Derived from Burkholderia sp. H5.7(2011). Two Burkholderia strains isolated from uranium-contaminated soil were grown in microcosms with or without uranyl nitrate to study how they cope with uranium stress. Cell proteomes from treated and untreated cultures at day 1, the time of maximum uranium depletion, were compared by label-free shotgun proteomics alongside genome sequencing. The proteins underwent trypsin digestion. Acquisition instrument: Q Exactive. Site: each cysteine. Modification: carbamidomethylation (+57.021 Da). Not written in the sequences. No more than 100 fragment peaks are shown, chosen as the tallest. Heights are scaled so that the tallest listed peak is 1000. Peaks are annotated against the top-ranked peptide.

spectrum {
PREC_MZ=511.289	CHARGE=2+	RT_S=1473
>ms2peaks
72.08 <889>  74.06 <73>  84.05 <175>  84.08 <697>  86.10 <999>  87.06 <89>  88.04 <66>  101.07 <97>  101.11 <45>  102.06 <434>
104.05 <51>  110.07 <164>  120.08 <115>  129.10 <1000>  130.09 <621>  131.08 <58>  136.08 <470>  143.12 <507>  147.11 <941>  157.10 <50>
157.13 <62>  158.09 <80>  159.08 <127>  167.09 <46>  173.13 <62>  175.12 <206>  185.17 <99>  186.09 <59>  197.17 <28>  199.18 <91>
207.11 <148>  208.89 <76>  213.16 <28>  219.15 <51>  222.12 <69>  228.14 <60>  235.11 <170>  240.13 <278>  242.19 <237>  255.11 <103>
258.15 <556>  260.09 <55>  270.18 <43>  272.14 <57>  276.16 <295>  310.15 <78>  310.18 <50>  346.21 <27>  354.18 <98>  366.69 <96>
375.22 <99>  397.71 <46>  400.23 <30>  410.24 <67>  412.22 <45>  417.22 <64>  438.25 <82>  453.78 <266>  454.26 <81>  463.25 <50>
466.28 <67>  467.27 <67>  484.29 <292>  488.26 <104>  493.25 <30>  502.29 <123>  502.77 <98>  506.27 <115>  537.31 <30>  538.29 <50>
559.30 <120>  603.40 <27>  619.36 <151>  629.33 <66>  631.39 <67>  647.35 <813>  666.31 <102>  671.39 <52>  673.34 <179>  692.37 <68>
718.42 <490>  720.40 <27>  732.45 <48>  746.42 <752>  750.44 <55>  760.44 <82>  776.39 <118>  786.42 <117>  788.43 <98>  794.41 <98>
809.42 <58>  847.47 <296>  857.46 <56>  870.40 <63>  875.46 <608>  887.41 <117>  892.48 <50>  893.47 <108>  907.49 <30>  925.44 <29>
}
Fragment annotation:
  129.10 y1-H2O
  86.10 immonium L/I
  147.11 y1
  72.08 immonium V
  647.35 b5
  746.42 b6
  84.08 immonium K-NH3
  130.09 y1-NH3
  875.46 b7
  258.15 y2-H2O
  718.42 a6
  136.08 immonium Y
  102.06 immonium E
  847.47 a7
  276.16 y2
  484.29 b4
  453.78 y7++
  84.05 immonium E-H2O
  619.36 a5
  502.29 precursor-H2O++
  255.11 b2-NH3
  375.22 y3
  185.17 VL-CO internal
  354.18 b3-NH3
  502.77 precursor-NH3++
  466.28 b4-H2O
  467.27 b4-NH3
  88.04 a1
  272.14 b2
  857.46 b7-H2O
  750.44 y6
  538.29 y4
  101.11 immonium K
  213.16 VL internal
Suggested sequence: DRVLYVEK
Estimated probability: 99%
Modifications: none | Molecular formula: C46H76N12O14 | Calculated monoisotopic mass: 1020.5604 Da | Intensity explained: 67% | Backbone bonds with an ion: 6 of 7 | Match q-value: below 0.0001 | Measured neutral mass: 1020.563 Da